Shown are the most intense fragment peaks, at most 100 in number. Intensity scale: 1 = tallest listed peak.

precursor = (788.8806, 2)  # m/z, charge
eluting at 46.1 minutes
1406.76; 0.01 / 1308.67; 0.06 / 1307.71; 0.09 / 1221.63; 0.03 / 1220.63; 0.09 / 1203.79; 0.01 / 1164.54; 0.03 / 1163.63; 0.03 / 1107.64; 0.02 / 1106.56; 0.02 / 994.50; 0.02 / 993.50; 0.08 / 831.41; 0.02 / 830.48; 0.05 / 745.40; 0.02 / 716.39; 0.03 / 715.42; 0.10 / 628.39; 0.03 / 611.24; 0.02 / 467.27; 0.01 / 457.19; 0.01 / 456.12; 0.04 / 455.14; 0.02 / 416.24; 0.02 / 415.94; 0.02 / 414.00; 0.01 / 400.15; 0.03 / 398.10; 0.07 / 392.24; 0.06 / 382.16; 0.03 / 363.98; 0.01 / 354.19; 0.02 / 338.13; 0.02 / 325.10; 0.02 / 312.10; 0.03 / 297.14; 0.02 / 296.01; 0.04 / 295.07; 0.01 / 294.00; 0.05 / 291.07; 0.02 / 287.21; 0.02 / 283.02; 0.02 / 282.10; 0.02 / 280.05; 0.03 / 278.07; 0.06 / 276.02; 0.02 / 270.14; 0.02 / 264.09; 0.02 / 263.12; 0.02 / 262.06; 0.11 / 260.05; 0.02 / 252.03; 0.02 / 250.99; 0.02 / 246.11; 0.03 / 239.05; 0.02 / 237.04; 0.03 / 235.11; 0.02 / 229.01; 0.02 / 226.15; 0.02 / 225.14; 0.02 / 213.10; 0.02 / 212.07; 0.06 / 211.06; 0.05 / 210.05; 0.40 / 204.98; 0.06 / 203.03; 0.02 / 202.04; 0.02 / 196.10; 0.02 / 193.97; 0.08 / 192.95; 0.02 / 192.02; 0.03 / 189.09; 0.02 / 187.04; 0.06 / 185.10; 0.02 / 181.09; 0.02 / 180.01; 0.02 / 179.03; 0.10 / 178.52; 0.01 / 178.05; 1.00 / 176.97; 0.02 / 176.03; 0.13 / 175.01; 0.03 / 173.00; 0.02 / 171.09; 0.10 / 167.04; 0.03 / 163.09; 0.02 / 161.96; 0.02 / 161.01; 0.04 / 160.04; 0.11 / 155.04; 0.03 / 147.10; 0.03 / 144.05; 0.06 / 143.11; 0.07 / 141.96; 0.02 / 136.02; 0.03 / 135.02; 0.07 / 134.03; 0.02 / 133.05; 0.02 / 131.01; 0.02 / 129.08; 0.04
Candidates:
- GLVSGGLYDSHVGC(+57.02)R (confidence 90%)
Theoretical neutral mass: 1575.7464 Da
Intensity explained: 19%
Order taken from the database: G1-L2, H11-V12, G13-R15
Explained peaks: a2 at 143.11; b2 at 171.09; y3 at 392.24; y5 at 628.39; y6 at 715.42; y6 isotope at 716.39; y7 at 830.48; y7 isotope at 831.41; y8 at 993.50; y8 isotope at 994.50; y9 at 1106.56; y9 isotope at 1107.64; y10 at 1163.63; y10 isotope at 1164.54; y11 at 1220.63; y11 isotope at 1221.63; y12 at 1307.71; y12 isotope at 1308.67

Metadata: Enzyme: trypsin. How were the ions fragmented? By HCD. Fragment masses are of low resolution, good to about 0.5 m/z.